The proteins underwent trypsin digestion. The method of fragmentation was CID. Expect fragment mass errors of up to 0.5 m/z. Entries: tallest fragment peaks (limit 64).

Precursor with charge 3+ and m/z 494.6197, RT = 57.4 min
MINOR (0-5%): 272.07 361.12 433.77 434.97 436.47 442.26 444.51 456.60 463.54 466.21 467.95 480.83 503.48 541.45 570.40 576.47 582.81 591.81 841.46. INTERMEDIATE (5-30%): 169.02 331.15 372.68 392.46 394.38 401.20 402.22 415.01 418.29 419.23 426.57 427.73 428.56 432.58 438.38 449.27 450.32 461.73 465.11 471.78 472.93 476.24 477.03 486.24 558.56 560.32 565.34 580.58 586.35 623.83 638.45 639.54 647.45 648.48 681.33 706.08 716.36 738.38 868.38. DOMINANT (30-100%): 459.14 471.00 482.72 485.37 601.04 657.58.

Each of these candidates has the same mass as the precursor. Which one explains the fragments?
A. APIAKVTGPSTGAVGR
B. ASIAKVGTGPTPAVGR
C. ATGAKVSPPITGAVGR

Answer: A (APIAKVTGPSTGAVGR). Matches among the b and y ions: 19 for A, 9 for B and 9 for C.

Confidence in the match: 99%
Ion assignments: 331.15 (y_3), 402.22 (y_4), 459.14 (y_5), 560.32 (y_6), 647.45 (y_7), 372.68 (y_8^2), 565.34 (y_12^2), 601.04 (y_13^2), 657.58 (y_14^2), 706.08 (y_15^2), 471.00 (y_15^3), 169.02 (b_2), 681.33 (b_7), 738.38 (b_8), 461.73 (b_10^2), 648.48 (y_14-18^2), 465.11 (y_15-18^3)